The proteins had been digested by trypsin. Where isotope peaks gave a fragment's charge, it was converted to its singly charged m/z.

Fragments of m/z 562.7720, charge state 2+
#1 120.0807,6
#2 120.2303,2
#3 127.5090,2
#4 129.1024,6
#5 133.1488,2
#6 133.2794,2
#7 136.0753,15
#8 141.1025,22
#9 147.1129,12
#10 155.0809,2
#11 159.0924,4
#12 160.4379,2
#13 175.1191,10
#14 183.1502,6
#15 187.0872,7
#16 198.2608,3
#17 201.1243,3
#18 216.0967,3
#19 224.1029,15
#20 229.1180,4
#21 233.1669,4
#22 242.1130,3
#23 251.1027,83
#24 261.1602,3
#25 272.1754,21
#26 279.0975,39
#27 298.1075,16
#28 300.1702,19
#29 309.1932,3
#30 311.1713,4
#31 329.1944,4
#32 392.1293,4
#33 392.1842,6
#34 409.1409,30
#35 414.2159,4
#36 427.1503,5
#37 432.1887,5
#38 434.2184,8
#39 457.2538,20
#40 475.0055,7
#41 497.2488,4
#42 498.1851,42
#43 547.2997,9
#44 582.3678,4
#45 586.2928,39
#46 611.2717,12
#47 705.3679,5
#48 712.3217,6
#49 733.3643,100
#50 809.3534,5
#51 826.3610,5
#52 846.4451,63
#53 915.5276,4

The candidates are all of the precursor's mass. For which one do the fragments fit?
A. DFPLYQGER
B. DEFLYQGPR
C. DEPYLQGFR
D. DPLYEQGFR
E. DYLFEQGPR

E, namely DYLFEQGPR. The number of matched b and y ions is 1 for A, 4 for B, 1 for C, 1 for D and 9 for E.

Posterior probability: 0.99
Fragment assignments: 733.3643 = y6, 251.1027 = a2, 846.4451 = y7, 586.2928 = y5, 279.0975 = b2, 272.1754 = y2, 457.2538 = y4, 136.0753 = Y immonium, 175.1191 = y1, 392.1842 = b3, 120.0807 = F immonium, 329.1944 = y3, 233.1669 = internal LF-CO, 261.1602 = internal LF, 155.0809 = internal GP